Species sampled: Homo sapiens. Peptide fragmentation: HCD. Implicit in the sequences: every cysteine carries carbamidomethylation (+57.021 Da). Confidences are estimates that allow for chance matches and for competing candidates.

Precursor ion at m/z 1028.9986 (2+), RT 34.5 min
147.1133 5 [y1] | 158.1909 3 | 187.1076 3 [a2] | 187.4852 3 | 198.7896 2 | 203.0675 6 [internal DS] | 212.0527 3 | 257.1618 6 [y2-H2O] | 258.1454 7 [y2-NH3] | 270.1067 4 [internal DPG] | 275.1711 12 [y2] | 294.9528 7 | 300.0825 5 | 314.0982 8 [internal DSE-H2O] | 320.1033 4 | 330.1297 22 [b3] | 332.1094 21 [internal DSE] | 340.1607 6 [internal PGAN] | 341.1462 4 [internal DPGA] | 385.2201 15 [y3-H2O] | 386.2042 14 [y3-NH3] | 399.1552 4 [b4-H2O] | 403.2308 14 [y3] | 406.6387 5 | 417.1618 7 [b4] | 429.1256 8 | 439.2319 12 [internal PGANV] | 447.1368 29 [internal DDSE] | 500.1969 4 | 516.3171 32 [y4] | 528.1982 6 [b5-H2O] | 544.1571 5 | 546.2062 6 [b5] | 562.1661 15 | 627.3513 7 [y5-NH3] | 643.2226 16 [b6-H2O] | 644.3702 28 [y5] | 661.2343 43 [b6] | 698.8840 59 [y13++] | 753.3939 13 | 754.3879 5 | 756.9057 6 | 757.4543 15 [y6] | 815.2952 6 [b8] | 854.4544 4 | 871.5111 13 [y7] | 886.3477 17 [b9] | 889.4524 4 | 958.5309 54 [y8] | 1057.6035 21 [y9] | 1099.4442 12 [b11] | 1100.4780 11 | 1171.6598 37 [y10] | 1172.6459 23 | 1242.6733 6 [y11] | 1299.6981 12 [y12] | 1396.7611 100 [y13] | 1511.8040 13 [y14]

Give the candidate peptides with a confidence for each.
VDDSEDPGANVSNIQLQQK, probability 99%

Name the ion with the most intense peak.
The ion at m/z 1396.7611 is y13, corresponding to the last 13 residues (PGANVSNIQLQQK), charge 1+.